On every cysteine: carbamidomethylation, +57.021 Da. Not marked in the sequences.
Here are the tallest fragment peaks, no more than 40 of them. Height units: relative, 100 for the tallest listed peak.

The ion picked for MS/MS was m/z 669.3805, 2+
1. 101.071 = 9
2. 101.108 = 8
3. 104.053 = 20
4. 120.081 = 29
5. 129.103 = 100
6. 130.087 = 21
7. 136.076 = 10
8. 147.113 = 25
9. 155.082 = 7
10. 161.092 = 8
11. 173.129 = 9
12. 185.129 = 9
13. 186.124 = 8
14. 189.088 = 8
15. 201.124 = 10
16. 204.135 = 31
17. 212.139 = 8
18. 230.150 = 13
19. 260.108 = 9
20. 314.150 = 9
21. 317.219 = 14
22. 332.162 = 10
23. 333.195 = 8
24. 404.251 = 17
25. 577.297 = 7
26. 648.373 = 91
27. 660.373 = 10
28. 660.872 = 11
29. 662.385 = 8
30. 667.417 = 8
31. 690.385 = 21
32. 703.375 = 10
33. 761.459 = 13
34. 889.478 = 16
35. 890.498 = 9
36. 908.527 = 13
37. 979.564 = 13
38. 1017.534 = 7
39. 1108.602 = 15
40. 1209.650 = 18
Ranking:
1) KTEAFIPFSLGK (firm)
PTMs: none | Formula: C64H100N14O17 | Theoretical neutral mass: 1336.7391 Da | Precursor mass error: +5.5 ppm | Explained intensity: 79% | Protein match: Cytochrome P450 2B6 (CYP2B6, P20813) | Residues: 422-433 | Observed mass: 1336.746 Da | Order taken from the database: P7-F8
Fragment assignments: 147.11 -> y1, 204.14 -> y2, 317.22 -> y3, 404.25 -> y4, 648.37 -> y6, 761.46 -> y7, 908.53 -> y8, 979.56 -> y9, 1108.60 -> y10, 1209.65 -> y11, 230.15 -> b2, 577.30 -> b5, 690.39 -> b6, 129.10 -> y1-H2O, 130.09 -> y1-NH3, 186.12 -> y2-H2O, 212.14 -> b2-H2O, 101.11 -> a1, 662.39 -> a6, 660.37 -> prec-H2O 2+, 173.13 -> internal-SL-CO, 201.12 -> internal-SL, 314.15 -> internal-PFS-H2O, 332.16 -> internal-PFS, 120.08 -> imm. F, 660.87 -> prec-H2O 2+ M+1

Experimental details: Organism of origin: Homo sapiens. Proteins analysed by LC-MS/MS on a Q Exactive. Sample conditions: method: Q Exactive, LC-MS/MS. The protease here was trypsin. Fragmentation: HCD.